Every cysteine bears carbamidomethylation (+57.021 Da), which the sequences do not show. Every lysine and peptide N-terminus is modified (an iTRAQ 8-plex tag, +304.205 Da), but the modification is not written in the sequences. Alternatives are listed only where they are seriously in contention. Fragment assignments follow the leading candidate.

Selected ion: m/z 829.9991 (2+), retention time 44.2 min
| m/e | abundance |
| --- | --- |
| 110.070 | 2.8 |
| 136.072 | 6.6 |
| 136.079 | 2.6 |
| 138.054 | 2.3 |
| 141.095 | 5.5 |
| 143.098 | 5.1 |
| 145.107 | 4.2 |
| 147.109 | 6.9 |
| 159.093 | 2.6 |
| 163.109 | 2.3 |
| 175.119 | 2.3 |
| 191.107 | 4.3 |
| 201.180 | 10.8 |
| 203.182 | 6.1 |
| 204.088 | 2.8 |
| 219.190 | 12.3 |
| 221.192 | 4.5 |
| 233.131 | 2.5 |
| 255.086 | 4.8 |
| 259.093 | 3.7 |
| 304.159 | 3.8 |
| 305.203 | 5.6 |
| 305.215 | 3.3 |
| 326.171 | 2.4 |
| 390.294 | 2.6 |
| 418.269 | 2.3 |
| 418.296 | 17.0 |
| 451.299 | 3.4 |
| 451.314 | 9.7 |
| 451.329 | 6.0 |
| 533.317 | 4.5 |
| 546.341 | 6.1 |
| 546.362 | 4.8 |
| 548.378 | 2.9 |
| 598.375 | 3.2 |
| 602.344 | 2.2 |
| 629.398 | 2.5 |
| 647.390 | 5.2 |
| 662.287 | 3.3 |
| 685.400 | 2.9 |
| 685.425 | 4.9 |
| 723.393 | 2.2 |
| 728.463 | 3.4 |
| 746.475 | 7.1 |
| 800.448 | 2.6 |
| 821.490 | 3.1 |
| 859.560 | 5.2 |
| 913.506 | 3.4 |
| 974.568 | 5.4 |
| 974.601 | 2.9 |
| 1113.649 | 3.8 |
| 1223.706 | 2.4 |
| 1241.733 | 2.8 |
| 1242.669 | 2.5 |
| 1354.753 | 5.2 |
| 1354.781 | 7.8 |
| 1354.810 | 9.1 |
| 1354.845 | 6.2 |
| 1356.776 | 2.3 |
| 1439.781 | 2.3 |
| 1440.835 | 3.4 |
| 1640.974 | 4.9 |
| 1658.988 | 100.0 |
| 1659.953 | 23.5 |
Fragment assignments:
ion	m/z
y1 +K	451.314
y2 +F	598.375
y3 +S	685.425
y4 +D	800.448
y7 +TVI	1113.649
b1 +L	418.296
b2 +Q	546.362
b3 +T	647.390
b4 +V	746.475
b5 +I	859.560
b6 +D	974.568
y8-H2O	1223.706
b3-H2O	629.398
b4-H2O	728.463
a1	390.294
p-NH3(2+)	821.490
p	1658.988
tag ion	305.215
Peptide: LQTVIDSFK
Reliability: secure
Mods: only the fixed ones
Calculated mass: 1657.9864 Da
Neutral mass: 1657.984 Da

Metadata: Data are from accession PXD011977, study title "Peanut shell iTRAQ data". organism=Arachis hypogaea. The sample: run type: fraction series; material: shell; extract: high-pH reversed-phase peptide fraction; itraq channels: mixed treatment conditions. The proteins had been digested by trypsin. The instrument was TripleTOF 5600.